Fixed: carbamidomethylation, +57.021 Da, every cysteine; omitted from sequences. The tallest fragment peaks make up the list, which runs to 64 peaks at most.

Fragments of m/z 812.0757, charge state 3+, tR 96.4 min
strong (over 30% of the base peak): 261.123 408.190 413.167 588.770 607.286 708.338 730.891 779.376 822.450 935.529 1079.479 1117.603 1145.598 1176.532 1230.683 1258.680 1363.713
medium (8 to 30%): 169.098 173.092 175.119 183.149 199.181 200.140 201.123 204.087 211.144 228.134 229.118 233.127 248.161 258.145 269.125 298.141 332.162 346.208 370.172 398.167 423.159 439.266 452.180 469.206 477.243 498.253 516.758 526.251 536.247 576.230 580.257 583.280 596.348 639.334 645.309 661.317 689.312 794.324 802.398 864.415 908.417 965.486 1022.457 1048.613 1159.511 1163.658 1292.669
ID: ATYGLSDRAPILPGNEATAQCTK
Estimated confidence: 99%
Chemical formula: C103H168N30O36S | Calculated monoisotopic mass: 2433.1958 Da | Mass error: +3.9 ppm | Matched intensity: 55% | Bonds covered: 14 of 22 | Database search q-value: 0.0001 | Protein match: Laminin-like protein lam-2 (lam-2, Q18823) | Protein positions: 186-208 | Species: Caenorhabditis elegans
Matched peaks:
1258.680 b12
1176.532 y11
588.770 y11 2+
1230.683 a12
1145.598 b11
708.338 y6
779.376 y7
1079.479 y10
408.190 y3
607.286 y5
1117.603 a11
398.167 int. PGNE
269.125 int. PGN
580.257 y11-NH3 2+
169.098 int. AP
201.123 int. LS
183.149 int. PI-CO
536.247 y4
258.145 int. GLS
211.144 int. PI
469.206 int. PGNEA
908.417 y8
173.092 b2
516.758 b10 2+
1022.457 y9
864.415 b8
1159.511 y11-NH3
645.309 y12 2+
248.161 y2
Likely also present: YPAEDILPEHIAQK (2+), giving b2 261.123, b3 332.162, y3 346.208, b5 576.230, y5 596.348, b6 689.312, b7 802.398, y7 822.450, y8 935.529, y9 1048.613

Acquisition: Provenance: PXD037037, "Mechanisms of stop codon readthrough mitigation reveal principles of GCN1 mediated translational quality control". The study's record names Caenorhabditis elegans and Homo sapiens. The digestion used trypsin. Precursors were fragmented using HCD; instrument: Q Exactive HF.